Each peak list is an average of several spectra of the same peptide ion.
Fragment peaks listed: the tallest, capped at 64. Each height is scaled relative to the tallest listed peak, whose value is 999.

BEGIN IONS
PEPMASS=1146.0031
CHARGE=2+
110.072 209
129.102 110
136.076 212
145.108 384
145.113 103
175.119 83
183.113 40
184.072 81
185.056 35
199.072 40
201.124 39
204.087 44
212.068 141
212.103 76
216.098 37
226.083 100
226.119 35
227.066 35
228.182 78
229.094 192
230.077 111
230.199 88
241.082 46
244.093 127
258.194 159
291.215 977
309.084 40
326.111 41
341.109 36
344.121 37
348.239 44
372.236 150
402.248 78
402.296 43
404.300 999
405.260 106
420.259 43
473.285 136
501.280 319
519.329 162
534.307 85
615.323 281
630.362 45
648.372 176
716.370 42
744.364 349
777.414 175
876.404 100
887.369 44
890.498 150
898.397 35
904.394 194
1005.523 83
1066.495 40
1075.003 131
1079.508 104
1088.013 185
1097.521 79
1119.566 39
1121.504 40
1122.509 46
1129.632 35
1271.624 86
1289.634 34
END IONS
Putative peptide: [+144.1021]-INENEC[+57.0215]TS[+79.9663]NDIEEDIK[+144.1021] (confidence 0.70); alternatively [+144.1021]-INENEC[+57.0215]T[+79.9663]SNDIEEDIK[+144.1021] (confidence 0.30)
Positional isomers that this scan does not fully resolve.
What each peak is (best match):
- whole tag, 145.11
- internal NE-CO, 216.10
- internal NE-H2O, 226.08
- internal ND, 230.08
- a1, 230.20
- internal NE, 244.09
- b1, 258.19
- y1, 291.22
- b2, 372.24
- y2, 404.30
- a3, 473.29
- b3, 501.28
- y3, 519.33
- b4, 615.32
- y4-H2O, 630.36
- y4, 648.37
- a5, 716.37
- b5, 744.36
- y5, 777.41
- a6, 876.40
- b6-NH3, 887.37
- y6, 890.50
- b6, 904.39
- y7, 1005.52
- y8, 1119.57
- y10-H3PO4, 1289.63

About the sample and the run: Material from Plasmodium falciparum was analysed. The technique used to fragment the peptides was HCD.